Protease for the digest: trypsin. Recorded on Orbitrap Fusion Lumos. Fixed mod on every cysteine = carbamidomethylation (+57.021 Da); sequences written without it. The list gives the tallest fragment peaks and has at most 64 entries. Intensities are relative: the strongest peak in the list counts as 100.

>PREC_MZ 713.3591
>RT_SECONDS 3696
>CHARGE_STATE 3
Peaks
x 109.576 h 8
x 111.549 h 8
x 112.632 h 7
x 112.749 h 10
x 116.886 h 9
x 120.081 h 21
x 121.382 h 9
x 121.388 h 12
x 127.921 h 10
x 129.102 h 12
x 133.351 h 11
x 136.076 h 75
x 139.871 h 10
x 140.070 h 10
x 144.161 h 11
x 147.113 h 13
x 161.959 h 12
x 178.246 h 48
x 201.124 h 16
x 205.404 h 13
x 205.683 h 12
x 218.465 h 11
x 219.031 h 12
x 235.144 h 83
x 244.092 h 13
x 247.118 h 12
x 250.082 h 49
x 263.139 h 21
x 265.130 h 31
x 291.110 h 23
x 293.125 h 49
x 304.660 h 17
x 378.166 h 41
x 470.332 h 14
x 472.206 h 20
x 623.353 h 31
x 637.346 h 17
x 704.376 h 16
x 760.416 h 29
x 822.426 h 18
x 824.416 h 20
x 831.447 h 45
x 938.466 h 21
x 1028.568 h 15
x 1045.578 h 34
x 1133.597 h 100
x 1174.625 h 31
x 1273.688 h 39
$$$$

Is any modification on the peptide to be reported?
Modifications to report: none.

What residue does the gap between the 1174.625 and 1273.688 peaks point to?
For a gap of 99.063, the match is valine (V), with residue mass 99.068.

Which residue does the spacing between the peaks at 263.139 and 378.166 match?
Subtraction gives 115.027, which matches the residue mass of aspartate (D) (115.027).

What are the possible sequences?
YVDLNEMVETIAHSFTLR
Match confidence: high

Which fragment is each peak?
- 623.353: y5
- 760.416: y6
- 831.447: y7
- 1045.578: y9
- 1174.625: y10
- 1273.688: y11
- 637.346: y11^2+
- 824.416: y14^2+
- 938.466: y16^2+
- 263.139: b2
- 378.166: b3
- 235.144: a2
- 244.092: int NE
- 472.206: int DLNE
- 120.081: imm F
- 136.076: imm Y